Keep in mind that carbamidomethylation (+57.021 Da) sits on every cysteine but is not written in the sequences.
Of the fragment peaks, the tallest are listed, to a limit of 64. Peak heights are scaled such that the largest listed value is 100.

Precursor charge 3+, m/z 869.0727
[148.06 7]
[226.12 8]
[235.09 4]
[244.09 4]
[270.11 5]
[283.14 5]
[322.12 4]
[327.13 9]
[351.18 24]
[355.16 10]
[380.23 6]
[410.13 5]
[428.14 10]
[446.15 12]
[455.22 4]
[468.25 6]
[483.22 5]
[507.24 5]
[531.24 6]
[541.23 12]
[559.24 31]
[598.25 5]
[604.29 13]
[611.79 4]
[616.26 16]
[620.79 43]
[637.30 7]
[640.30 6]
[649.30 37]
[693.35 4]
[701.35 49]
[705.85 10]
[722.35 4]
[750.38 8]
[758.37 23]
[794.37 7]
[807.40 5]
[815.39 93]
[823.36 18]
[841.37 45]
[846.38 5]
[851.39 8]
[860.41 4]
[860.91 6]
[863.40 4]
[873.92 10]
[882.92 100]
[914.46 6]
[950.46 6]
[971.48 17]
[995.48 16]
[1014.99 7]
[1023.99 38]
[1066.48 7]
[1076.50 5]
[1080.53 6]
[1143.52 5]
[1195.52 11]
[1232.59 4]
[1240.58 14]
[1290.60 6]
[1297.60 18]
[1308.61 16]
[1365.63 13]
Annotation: 148.06 y1 +E, 235.09 y2 +S, 322.12 y3 +S, 507.24 y5 +GK, 604.29 y6 +P, 701.35 y7 +P, 351.18 y7^2, 758.37 y8 +G, 815.39 y9 +G, 914.46 y10 +V, 971.48 y11 +G, 1143.52 y13 +GD, 1240.58 y14 +P, 620.79 y14^2, 1297.60 y15 +G, 649.30 y15^2, 705.85 y16^2 +L, 882.92 y19^2 +PQE, 995.48 y21^2 +PQ, 1023.99 y22^2 +G, 1080.53 y23^2 +L, 244.09 b3 +GGE, 446.15 b5 +SD, 559.24 b6 +L, 616.26 b7 +G, 841.37 b9 +PQ, 1066.48 b11 +PQ, 1195.52 b12 +E, 1308.61 b13 +L, 1365.63 b14 +G, 611.79 y14-18^2, 640.30 y15-18^2, 873.92 y19-18^2, 1014.99 y22-18^2, 428.14 b5-18, 541.23 b6-18, 598.25 b7-18, 823.36 b9-18, 1290.60 b13-18, 531.24 a6, 863.40 p-17^3, 226.12 int. PQ, 270.11 int. PGD, 283.14 int. GPQ, 327.13 int. GPGD, 355.16 int. PQE, 380.23 int. PPGK, 468.25 int. PQEL, 483.22 int. QPQE, 693.35 int. PQPQEL
Likeliest peptide: GGESDLGPQPQELGPGDGVGGPPGKSSE 0.99
PTMs: none
Chemical formula: C108H169N31O44
Calculated monoisotopic mass: 2604.1940 Da
Mass error: +0.9 ppm
Intensity explained: 91%
Backbone bonds with an ion: 20 of 27
Neutral mass: 2604.196 Da

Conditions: Conditions of this sample: run type: standard. Precursors were fragmented using HCD. Sample: chemically synthesised peptides.